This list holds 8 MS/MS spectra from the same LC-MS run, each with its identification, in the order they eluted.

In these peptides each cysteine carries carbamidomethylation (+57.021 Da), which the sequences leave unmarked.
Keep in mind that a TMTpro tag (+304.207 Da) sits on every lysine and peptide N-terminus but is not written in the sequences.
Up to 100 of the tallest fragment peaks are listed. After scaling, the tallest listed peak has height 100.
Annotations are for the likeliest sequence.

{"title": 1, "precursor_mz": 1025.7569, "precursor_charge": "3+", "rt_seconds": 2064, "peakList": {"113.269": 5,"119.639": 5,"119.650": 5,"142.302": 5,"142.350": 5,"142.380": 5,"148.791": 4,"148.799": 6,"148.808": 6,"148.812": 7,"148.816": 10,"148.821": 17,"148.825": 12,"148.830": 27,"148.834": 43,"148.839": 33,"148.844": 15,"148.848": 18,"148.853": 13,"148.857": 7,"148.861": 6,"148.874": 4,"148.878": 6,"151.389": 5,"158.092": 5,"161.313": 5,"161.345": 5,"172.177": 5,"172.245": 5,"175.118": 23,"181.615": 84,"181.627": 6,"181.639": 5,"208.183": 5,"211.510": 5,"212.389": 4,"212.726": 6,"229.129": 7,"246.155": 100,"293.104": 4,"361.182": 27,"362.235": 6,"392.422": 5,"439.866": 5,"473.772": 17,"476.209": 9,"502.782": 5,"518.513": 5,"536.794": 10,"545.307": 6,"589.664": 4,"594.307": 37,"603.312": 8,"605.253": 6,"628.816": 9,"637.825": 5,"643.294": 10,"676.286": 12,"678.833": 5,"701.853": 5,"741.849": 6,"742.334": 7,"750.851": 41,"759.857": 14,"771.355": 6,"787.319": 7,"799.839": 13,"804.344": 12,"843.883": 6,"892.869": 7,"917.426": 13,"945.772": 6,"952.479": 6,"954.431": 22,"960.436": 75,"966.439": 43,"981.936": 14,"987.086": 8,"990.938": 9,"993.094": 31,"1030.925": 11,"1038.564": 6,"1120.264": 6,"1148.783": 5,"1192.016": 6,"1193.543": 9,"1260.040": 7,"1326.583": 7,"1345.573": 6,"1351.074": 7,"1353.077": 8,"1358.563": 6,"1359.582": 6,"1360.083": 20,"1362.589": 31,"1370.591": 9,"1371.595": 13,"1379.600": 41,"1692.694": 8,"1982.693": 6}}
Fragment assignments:
175.118	y1
246.155	y2
361.182	y3
476.209	y4
605.253	y5
676.286	y6
804.344	y7
917.426	y8
1193.543	y10
1379.600	y12
362.235	b1
473.772	b7(2+)
643.294	b10(2+)
158.092	y1-NH3
229.129	y2-NH3
787.319	y7-NH3
1692.694	y15-H3PO4
536.794	b9-H3PO4(2+)
594.307	b10-H3PO4(2+)
799.839	b13-H3PO4(2+)
892.869	b15-H3PO4(2+)
1030.925	b17-H3PO4(2+)
993.094	precursor-H3PO4(3+)
Best hit: GAASQARGS(ph)DS(ph)EDGEFEIQAEDDAR
Posterior probability: 85%
Could also be: GAAS(ph)QARGSDS(ph)EDGEFEIQAEDDAR (prob. 10%)
Formula: C111[13C]7H186N34[15N]2O56P2; Theoretical neutral mass: 3074.2464 Da; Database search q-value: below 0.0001; Measured neutral mass: 3074.249 Da

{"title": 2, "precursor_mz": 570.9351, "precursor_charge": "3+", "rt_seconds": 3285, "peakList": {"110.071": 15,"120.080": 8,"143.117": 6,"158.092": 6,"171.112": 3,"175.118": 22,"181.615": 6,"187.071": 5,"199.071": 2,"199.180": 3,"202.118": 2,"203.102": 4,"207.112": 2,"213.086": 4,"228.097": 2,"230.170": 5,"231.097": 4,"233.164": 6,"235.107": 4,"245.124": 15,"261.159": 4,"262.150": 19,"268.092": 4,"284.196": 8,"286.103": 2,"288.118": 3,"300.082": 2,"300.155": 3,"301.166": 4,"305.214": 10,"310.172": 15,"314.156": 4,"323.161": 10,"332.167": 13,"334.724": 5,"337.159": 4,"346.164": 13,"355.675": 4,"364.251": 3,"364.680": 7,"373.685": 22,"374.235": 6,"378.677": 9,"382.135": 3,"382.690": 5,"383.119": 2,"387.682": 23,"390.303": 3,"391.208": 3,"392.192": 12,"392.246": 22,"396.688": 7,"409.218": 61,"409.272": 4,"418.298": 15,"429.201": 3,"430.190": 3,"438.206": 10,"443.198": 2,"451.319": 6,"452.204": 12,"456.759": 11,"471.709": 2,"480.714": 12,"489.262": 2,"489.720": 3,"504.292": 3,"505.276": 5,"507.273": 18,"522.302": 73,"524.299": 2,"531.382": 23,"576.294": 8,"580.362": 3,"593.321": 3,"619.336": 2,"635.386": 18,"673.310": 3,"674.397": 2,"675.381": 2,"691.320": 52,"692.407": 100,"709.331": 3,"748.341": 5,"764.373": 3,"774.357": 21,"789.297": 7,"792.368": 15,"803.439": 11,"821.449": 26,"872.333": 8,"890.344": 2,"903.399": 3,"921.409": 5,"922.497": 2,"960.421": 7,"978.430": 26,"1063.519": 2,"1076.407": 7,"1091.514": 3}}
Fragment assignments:
175.118	y1
262.150	y2
409.218	y3
522.302	y4
635.386	y5
692.407	y6
821.449	y7
922.497	y8
392.246	b1
507.273	b2
789.297	b4
890.344	b5
1076.407	b7
158.092	y1-NH3
245.124	y2-NH3
391.208	y3-H2O
392.192	y3-NH3
504.292	y4-H2O
505.276	y4-NH3
674.397	y6-H2O
675.381	y6-NH3
803.439	y7-H2O
489.262	b2-H2O
576.294	b3-H3PO4
691.320	b4-H3PO4
792.368	b5-H3PO4
872.333	b5-H2O
921.409	b6-H3PO4
978.430	b7-H3PO4
1091.514	b8-H3PO4
364.251	a1
143.117	GL-CO internal
171.112	GL internal
187.071	EG internal
203.102	TE-CO internal
207.112	FS-CO internal
213.086	TE-H2O internal
231.097	TE internal
233.164	LF-CO internal
235.107	FS internal
261.159	LF internal
284.196	GLL internal
288.118	TEG internal
300.155	EGL internal
120.080	immonium F
305.214	tag ion
Best hit: SDS(ph)DTEGLLFSR
Posterior probability: 99%
Could also be: none
Formula: C63[13C]7H113N16[15N]2O29P; Theoretical neutral mass: 1709.7834 Da; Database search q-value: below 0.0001; Measured neutral mass: 1709.783 Da

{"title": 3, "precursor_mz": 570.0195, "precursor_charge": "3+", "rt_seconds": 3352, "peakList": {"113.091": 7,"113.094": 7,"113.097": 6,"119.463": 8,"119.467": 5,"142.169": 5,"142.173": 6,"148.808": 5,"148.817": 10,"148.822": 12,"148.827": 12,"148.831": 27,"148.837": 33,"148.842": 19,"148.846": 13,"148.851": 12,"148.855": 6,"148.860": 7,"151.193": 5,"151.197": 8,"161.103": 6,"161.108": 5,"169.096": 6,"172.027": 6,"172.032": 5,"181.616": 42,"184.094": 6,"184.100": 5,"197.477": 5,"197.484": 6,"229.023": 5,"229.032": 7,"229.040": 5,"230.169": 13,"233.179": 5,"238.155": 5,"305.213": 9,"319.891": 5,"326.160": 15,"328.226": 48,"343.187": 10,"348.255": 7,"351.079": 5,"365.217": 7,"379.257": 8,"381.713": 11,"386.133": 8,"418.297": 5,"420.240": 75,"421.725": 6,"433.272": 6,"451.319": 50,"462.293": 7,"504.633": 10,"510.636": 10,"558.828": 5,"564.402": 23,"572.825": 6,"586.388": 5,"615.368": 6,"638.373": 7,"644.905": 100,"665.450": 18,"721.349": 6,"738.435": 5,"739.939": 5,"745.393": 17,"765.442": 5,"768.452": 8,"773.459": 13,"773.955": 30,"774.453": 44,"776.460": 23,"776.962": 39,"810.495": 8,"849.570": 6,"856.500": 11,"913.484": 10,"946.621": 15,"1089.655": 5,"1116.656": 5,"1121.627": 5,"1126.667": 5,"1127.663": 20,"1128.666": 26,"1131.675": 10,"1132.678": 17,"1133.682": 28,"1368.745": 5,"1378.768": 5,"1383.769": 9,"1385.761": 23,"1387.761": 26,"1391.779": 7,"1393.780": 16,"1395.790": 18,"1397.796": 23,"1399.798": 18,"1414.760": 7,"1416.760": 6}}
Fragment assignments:
451.319	y1
564.402	y2
665.450	y3
849.570	y5
946.621	y6
644.905	y8(2+)
420.240	b1
381.713	b3(2+)
572.825	b7(2+)
745.393	b3-NH3
421.725	b4-NH3(2+)
913.484	b5-NH3
305.213	tag ion
Best hit: DWRPAITIK
Posterior probability: 99%
Could also be: none
Formula: C67[13C]14H132N16[15N]4O19; Theoretical neutral mass: 1707.0329 Da; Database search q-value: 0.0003; Measured neutral mass: 1707.037 Da

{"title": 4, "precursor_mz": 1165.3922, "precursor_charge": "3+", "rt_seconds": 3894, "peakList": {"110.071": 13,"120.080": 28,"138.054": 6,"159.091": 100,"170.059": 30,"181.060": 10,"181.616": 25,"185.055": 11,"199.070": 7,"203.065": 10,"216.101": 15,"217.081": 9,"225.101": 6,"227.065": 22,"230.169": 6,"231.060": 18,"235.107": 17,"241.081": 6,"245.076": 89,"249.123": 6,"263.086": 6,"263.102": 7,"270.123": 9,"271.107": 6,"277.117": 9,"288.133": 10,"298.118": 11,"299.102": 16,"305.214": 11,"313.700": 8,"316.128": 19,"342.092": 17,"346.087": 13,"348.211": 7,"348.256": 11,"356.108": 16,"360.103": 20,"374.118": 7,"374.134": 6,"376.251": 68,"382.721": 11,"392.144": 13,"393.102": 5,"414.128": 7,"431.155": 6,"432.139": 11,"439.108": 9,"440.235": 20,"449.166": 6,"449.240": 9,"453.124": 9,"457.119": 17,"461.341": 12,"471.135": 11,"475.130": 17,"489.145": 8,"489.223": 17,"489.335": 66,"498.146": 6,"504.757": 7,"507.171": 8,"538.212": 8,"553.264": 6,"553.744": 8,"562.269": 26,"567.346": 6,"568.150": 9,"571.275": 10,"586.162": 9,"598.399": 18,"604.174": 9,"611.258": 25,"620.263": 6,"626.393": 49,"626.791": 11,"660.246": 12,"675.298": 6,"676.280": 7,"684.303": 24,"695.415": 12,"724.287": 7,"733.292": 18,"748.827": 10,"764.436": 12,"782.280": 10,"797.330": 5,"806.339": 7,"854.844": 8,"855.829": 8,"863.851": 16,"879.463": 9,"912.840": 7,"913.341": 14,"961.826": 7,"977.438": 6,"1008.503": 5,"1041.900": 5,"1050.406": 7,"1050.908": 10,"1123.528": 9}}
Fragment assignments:
263.086	y2
449.166	y3
376.251	b1
489.335	b2
626.393	b3
313.700	b3(2+)
538.212	b6(2+)
660.246	b8(2+)
782.280	b10(2+)
961.826	b13(2+)
245.076	y2-H2O
431.155	y3-H2O
695.415	b4-H3PO4
348.211	b4-H3PO4(2+)
977.438	b6-H3PO4
489.223	b6-H3PO4(2+)
553.744	b7-H3PO4(2+)
611.258	b8-H3PO4(2+)
733.292	b10-H3PO4(2+)
912.840	b13-H3PO4(2+)
348.256	a1
461.341	a2
598.399	a3
203.065	DD-CO internal
231.060	DD internal
235.107	DF-CO internal
249.123	FE-CO internal
263.102	DF internal
277.117	FE internal
288.133	EW-CO internal
298.118	EW-H2O internal
316.128	EW internal
342.092	DED-H2O internal
346.087	DDD internal
356.108	EDE-H2O internal
360.103	DED internal
374.118	EDE internal
374.134	EDF-H2O internal
392.144	EDF internal
475.130	DEDD internal
489.145	DEDE internal
507.171	DFED internal
110.071	immonium H
120.080	immonium F
159.091	immonium W
305.214	tag ion
913.341	b13-H3PO4(2+) 13C
Best hit: AIHS(ph)S(ph)DEDEDEDDEEDFEDDDEWED
Posterior probability: 99%
Could also be: none
Formula: C129[13C]7H187N29[15N]2O73P2; Theoretical neutral mass: 3493.1524 Da; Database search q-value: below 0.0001; Measured neutral mass: 3493.155 Da

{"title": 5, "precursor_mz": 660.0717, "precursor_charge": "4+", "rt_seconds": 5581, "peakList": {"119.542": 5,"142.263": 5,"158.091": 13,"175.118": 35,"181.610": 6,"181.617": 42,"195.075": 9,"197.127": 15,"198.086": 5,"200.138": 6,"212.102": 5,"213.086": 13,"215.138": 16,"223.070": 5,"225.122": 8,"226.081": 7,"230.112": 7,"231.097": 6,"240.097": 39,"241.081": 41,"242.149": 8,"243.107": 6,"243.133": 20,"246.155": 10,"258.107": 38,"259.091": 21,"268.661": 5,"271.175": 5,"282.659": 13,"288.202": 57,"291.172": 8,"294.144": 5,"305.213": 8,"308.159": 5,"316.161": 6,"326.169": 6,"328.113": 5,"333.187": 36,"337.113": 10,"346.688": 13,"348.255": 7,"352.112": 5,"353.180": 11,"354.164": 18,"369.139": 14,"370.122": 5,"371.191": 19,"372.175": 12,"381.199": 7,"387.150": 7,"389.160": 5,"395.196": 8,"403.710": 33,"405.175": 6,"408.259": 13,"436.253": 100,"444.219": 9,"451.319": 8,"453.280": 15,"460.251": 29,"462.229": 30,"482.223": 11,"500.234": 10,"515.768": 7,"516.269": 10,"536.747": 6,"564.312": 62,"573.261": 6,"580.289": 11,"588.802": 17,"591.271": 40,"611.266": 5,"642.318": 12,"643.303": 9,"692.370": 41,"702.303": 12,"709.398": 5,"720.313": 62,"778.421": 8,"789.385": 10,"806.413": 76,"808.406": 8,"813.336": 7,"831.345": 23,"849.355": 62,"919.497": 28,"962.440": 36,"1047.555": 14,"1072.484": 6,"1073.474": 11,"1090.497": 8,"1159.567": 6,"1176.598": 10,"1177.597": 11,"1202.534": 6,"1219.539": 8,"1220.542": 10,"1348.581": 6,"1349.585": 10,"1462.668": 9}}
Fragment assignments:
175.118	y1
246.155	y2
333.187	y3
462.229	y4
591.271	y5
720.313	y6
849.355	y7
962.440	y8
1090.497	y9
1219.539	y10
1348.581	y11
436.253	b1
564.312	b2
692.370	b3
806.413	b4
919.497	b5
1047.555	b6
1176.598	b7
158.091	y1-NH3
316.161	y3-NH3
444.219	y4-H2O
573.261	y5-H2O
702.303	y6-H2O
831.345	y7-H2O
1072.484	y9-H2O
1073.474	y9-NH3
536.747	y9-H2O(2+)
789.385	b4-NH3
1159.567	b7-NH3
408.259	a1
778.421	a4
215.138	EL-CO internal
225.122	EL-H2O internal
230.112	QE-CO internal
231.097	EE-CO internal
240.097	QE-H2O internal
241.081	EE-H2O internal
242.149	IQ internal
243.107	QN internal
243.133	EL internal
258.107	QE internal
259.091	EE internal
353.180	IQE-H2O internal
354.164	ELE-H2O internal
369.139	EEQ-H2O internal
371.191	IQE internal
372.175	ELE internal
387.150	EEQ internal
500.234	QELE internal
305.213	tag ion
1177.597	b7 13C
1220.542	y10 13C
Best hit: MQQNIQELEEQLEEEESAR
Posterior probability: 99%
Could also be: none
Formula: C102[13C]7H178N28[15N]2O43S; Theoretical neutral mass: 2636.2560 Da; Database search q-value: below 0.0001; Measured neutral mass: 2636.258 Da

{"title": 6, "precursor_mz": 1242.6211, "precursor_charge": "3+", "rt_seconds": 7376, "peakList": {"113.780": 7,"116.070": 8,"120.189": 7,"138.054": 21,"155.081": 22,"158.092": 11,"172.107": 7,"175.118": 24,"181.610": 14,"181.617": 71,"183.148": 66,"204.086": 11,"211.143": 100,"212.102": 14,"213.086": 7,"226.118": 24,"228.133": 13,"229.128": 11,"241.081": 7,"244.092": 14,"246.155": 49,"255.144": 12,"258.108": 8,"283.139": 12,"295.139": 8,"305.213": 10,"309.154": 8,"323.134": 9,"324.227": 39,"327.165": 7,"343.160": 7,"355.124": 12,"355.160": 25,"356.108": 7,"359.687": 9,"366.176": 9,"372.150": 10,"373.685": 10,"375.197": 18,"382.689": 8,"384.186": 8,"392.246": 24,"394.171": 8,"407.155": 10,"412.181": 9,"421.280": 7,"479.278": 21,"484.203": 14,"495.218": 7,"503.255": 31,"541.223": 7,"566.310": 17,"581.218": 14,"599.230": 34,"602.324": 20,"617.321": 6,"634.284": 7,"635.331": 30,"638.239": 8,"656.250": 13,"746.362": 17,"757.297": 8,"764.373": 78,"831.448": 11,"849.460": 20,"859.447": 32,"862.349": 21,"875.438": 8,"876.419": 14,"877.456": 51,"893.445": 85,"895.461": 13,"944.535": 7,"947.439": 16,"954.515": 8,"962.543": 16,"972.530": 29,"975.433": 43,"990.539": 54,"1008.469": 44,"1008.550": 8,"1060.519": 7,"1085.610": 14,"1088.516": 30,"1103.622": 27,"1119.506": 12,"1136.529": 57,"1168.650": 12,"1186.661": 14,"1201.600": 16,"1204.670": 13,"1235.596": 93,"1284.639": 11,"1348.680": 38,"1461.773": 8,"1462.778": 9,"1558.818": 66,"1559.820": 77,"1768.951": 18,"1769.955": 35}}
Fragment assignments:
175.118	y1
246.155	y2
375.197	y3
503.255	y4
602.324	y5
893.445	y7
1008.469	y8
1136.529	y9
1235.596	y10
1348.680	y11
1461.773	y12
1558.818	y13
1768.951	y15
392.246	b1
479.278	b2
566.310	b3
862.349	b5
975.433	b6
1088.516	b7
1201.600	b8
158.092	y1-NH3
229.128	y2-NH3
875.438	y7-H2O
876.419	y7-NH3
1119.506	y9-NH3
635.331	b4-H3PO4
764.373	b5-H3PO4
877.456	b6-H3PO4
990.539	b7-H3PO4
1103.622	b8-H3PO4
1204.670	b9-H3PO4
1284.639	b9-H2O
947.439	a6
1060.519	a7
155.081	GP internal
183.148	PL-CO internal
211.143	PL internal
212.102	GPG internal
213.086	DP internal
226.118	PGA internal
228.133	VQ internal
244.092	QD internal
258.108	QE internal
283.139	GPGA internal
324.227	LPL internal
343.160	VQD internal
355.160	PGAE internal
372.150	QDQ internal
407.155	DQY internal
421.280	PLPL internal
484.203	PGAEE internal
599.230	PGAEED internal
305.213	tag ion
1462.778	y12 13C
1559.820	y13 13C
1769.955	y15 13C
Best hit: SSSS(ph)ELLLTGPGAEEDPLPLIVQDQYVQEAR
Posterior probability: 90%
Could also be: SSS(ph)SELLLTGPGAEEDPLPLIVQDQYVQEAR (prob. 5%)
Formula: C153[13C]7H259N38[15N]2O59P; Theoretical neutral mass: 3724.8409 Da; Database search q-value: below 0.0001; Measured neutral mass: 3724.841 Da

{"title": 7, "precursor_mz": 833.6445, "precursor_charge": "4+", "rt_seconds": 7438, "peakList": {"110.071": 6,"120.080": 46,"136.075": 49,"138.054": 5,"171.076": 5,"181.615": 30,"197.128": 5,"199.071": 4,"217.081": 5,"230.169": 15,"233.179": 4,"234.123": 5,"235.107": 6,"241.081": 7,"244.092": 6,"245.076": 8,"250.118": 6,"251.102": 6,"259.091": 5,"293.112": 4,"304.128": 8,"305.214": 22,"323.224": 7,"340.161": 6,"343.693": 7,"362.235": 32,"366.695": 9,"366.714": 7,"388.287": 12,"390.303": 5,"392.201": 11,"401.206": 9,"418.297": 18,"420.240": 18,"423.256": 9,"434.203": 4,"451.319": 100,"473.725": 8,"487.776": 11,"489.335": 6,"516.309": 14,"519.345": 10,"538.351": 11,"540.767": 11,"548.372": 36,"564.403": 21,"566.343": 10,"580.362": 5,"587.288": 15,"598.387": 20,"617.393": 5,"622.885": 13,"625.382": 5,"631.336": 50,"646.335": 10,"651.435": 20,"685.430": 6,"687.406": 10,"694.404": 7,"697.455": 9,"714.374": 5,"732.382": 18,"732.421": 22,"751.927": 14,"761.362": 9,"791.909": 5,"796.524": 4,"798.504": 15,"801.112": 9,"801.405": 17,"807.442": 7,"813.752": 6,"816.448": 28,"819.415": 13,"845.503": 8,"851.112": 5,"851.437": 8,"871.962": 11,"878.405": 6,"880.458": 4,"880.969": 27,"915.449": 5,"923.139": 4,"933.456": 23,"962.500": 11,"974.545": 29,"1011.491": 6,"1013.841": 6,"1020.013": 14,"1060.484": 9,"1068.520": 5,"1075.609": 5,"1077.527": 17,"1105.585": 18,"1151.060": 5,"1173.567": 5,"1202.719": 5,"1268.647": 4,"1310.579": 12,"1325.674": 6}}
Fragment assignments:
451.319	y1
580.362	y2
694.404	y3
1011.491	y13(2+)
362.235	b1
516.309	b3
631.336	b4
732.382	b5
819.415	b6
933.456	b7
1310.579	b10
566.343	y7-H3PO4(2+)
622.885	y8-H3PO4(2+)
687.406	y9-H3PO4(2+)
751.927	y10-H3PO4(2+)
791.909	y10-H2O(2+)
816.448	y11-H3PO4(2+)
880.969	y12-H3PO4(2+)
962.500	y13-H3PO4(2+)
1020.013	y14-H3PO4(2+)
1060.484	y14-NH3(2+)
1077.527	y15-H3PO4(2+)
1151.060	y16-H3PO4(2+)
714.374	b5-H2O
801.405	b6-H2O
915.449	b7-H2O
199.071	DT-H2O internal
217.081	DT internal
241.081	EE-H2O internal
244.092	NE internal
259.091	EE internal
293.112	YE internal
120.080	immonium F
136.075	immonium Y
305.214	tag ion
Best hit: GPGDTSNFDDYEEEEIRVS(ph)INEK
Posterior probability: 99%
Could also be: none
Formula: C127[13C]14H218N31[15N]4O55P; Theoretical neutral mass: 3330.5426 Da; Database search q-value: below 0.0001; Measured neutral mass: 3330.549 Da

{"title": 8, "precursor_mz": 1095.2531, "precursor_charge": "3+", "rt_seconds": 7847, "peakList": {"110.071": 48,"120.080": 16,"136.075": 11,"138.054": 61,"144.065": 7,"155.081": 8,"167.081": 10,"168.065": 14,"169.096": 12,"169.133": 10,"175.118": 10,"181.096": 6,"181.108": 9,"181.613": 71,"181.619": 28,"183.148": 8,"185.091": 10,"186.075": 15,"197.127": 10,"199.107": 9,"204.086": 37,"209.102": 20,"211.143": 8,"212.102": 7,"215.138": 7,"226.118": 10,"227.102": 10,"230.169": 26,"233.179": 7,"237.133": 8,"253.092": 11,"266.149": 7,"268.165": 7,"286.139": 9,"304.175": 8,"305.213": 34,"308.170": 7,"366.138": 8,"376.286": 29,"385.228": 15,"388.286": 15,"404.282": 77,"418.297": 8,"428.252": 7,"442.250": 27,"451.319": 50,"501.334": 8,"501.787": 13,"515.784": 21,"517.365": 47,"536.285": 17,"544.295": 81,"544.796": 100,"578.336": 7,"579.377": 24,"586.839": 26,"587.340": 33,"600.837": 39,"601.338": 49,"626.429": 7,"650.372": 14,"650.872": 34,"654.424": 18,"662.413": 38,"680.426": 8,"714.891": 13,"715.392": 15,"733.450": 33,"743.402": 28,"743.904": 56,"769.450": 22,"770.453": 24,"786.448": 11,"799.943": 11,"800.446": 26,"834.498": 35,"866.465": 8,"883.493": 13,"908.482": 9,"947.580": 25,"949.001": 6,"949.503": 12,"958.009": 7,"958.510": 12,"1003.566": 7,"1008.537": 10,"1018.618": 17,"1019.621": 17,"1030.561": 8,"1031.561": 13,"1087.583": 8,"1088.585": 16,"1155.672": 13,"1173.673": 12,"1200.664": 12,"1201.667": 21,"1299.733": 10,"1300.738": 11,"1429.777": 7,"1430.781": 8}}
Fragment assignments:
451.319	y1
579.377	y2
404.282	b1
517.365	b2
654.424	b3
769.450	b4
385.228	b4(2+)
883.493	b5
442.250	b5(2+)
1030.561	b6
515.784	b6(2+)
1087.583	b7
544.295	b7(2+)
1200.664	b8
600.837	b8(2+)
1299.733	b9
650.372	b9(2+)
714.891	b10(2+)
743.402	b11(2+)
799.943	b12(2+)
662.413	y3-H3PO4
733.450	y4-H3PO4
834.498	y5-H3PO4
947.580	y6-H3PO4
1018.618	y7-H3PO4
1155.672	y8-H3PO4
866.465	b5-NH3
376.286	a1
626.429	a3
181.108	HA-CO internal
197.127	IT-H2O internal
209.102	HA internal
215.138	IT internal
237.133	VH internal
253.092	HD internal
286.139	VEG internal
308.170	VHA internal
110.071	immonium H
120.080	immonium F
305.213	tag ion
544.796	b7(2+) 13C
601.338	b8(2+) 13C
715.392	b10(2+) 13C
1019.621	y7-H3PO4 13C
1300.738	b9 13C
Best hit: VIHDNFGIVEGLMTTVHAITAT(ph)QK
Posterior probability: 90%
Could also be: VIHDNFGIVEGLMTTVHAIT(ph)ATQK (prob. 5%)
Formula: C131[13C]14H238N33[15N]4O44PS; Theoretical neutral mass: 3282.7333 Da; Measured neutral mass: 3282.737 Da

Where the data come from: The sample analysed here came from Homo sapiens. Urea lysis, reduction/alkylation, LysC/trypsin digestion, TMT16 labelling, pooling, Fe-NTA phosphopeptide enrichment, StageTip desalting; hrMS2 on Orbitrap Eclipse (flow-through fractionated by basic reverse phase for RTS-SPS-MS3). Sample conditions: strain: RPE1; material: cells; tmt mix: wild type and Cdh1 mutant, barasertib and untreated. Peptides were produced with trypsin as the protease. Instrument: Orbitrap Eclipse, HCD.